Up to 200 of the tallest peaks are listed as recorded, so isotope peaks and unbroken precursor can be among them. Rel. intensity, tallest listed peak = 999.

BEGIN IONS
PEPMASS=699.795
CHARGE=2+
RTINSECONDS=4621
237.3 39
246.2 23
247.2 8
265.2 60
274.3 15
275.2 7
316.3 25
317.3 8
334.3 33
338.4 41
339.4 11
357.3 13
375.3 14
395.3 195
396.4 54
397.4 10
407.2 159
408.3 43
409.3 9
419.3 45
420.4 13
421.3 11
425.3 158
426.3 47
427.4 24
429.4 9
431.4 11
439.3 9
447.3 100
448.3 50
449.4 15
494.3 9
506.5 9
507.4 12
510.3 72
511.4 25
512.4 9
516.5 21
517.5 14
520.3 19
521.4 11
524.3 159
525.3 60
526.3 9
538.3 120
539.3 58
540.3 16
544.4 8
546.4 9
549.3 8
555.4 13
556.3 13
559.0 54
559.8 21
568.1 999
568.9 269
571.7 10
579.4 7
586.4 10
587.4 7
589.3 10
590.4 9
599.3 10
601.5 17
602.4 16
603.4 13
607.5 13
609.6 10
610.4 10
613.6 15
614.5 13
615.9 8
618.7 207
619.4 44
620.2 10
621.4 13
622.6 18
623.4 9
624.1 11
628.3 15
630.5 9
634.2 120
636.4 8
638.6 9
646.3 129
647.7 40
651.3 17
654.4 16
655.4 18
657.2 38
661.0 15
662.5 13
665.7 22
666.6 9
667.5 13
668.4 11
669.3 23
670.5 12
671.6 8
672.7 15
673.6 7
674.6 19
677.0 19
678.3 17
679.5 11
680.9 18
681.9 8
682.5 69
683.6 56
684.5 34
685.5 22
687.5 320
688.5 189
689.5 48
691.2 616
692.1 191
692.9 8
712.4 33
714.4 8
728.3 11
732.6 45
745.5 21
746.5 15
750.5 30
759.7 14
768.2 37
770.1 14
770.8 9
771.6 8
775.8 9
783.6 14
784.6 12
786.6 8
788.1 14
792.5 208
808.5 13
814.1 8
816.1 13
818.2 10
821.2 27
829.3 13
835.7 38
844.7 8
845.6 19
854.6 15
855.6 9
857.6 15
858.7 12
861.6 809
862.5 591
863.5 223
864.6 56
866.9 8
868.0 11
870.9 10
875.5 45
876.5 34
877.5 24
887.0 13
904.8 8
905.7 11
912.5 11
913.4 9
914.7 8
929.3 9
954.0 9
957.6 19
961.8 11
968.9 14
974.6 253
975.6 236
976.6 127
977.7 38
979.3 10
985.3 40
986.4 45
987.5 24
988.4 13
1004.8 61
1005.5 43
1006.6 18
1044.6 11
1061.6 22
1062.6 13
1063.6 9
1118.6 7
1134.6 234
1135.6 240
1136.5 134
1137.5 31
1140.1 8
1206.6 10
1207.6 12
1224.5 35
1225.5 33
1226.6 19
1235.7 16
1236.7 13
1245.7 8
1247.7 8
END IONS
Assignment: YTC[Carbamidomethyl]IC[Propionamide]YEGYR (confidence 90%)
Modifications: carbamidomethylation on C3 and propionamide on C5 | Monoisotopic mass: 1397.5744 Da | From protein: Latent-transforming growth factor beta-binding protein 1 (LTBP1, Q14766) | Protein's organism: Homo sapiens | Observed mass: 1397.575 Da | Order not shown by the fragments: none
Fragment matches:
- 568.1: y8++
- 861.6: y6+
- 691.2: p-H2O++
- 687.5: y5+
- 974.6: y7+
- 1134.6: y8+
- 618.7: y9++
- 395.3: y3+
- 688.5: y5+ iso1
- 407.2: b3-H2O+
- 524.3: y4+
- 425.3: b3+
- 538.3: b4+
- 510.3: a4+
- 265.2: b2+
- 525.3: y4+ iso1
- 539.3: b4+ iso1
- 396.4: y3+ iso1
- 426.3: b3+ iso1
- 875.5: b6+
- 986.4: b7-H2O+
- 338.4: y2+
- 237.3: a2+
- 1224.5: b9+
- 1225.5: b9+ iso1
- 712.4: b5+
- 987.5: b7-H2O+ iso1
- 1061.6: b8+
- 1062.6: b8+ iso1

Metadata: Sample: Homo sapiens. The sample: material: carotid atherosclerotic plaque tissue; clinical group: carotid atherosclerosis; method: SDS-PAGE in-gel tryptic digest, label-free LC-MS/MS; fraction: gel band 2. Proteolytic enzyme: trypsin. The peptide ions were fragmented by CID. The fragment scans are low resolution (about ±0.5 m/z).